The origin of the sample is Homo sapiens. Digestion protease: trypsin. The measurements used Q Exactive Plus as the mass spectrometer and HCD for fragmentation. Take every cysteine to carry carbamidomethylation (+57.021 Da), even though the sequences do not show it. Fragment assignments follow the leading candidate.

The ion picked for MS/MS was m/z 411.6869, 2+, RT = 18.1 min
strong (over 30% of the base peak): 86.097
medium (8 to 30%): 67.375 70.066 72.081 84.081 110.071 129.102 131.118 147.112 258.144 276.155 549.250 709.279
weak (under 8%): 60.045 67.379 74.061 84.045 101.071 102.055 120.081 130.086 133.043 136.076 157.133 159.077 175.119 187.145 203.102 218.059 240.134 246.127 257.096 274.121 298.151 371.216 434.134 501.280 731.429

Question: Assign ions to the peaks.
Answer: 147.112 -> y1; 276.155 -> y2; 549.250 -> y5; 709.279 -> y6; 274.121 -> b2; 129.102 -> y1-H2O; 130.086 -> y1-NH3; 258.144 -> y2-H2O; 246.127 -> a2; 159.077 -> internal-GT; 218.059 -> internal-CG; 434.134 -> internal-CGTD; 74.061 -> imm. T; 84.045 -> imm. E-H2O; 84.081 -> imm. K-NH3; 86.097 -> imm. L/I; 102.055 -> imm. E; 133.043 -> imm. C(cam)

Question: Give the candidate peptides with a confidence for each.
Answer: LCGTDEK, probability 98%

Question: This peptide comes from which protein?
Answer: E3 ubiquitin-protein ligase RNF213 (RNF213, Q63HN8), residues 1063 to 1069.

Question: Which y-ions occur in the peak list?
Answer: y1, y2, y5 and y6.

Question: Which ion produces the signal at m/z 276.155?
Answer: That peak, m/z 276.155, is y2: the last 2 residues (EK), charge 1+.

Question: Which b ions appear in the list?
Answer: b2.